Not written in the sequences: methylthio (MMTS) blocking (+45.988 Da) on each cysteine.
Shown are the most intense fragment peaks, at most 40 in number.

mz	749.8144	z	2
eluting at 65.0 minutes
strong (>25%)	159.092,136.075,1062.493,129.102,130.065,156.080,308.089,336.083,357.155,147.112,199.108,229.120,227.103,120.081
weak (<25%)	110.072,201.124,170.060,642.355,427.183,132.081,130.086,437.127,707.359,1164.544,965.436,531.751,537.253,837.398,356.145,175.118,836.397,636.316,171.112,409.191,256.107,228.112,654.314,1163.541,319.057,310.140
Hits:
1) WCTPEEAVQCIK (prob. 99%)
PTMs: only the fixed ones; Elemental formula: C63H99N15O19S4; Calculated mass: 1497.6124 Da; Error: +1.2 ppm; Bond coverage: 9 of 11; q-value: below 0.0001; Organism: Diaphorina citri; Precursor neutral mass: 1497.614 Da
Fragment annotation:
129.10 y1-H2O
130.09 y1-NH3
147.11 y1
159.09 imm W
171.11 internal-AV
199.11 internal-TP
227.10 internal-PE
308.09 a2
336.08 b2
356.15 internal-PEE
409.19 y3
427.18 internal-PEEA
437.13 b3
531.75 y9++
537.25 y4
636.32 y5
707.36 y6
836.40 y7
965.44 y8
1062.49 y9
1163.54 y10

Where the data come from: The sample originates from Diaphorina citri. The study compares protein profiles of blue and non-blue (gray and yellow) color morphs of the Asian citrus psyllid, which differ in flight capacity and in how efficiently they transmit the Huanglongbing-associated bacterium. It also asks how infection with that bacterium changes the abundance of immunity-related proteins in each morph. Cleavage enzyme: trypsin. The measurements were made on Q Exactive.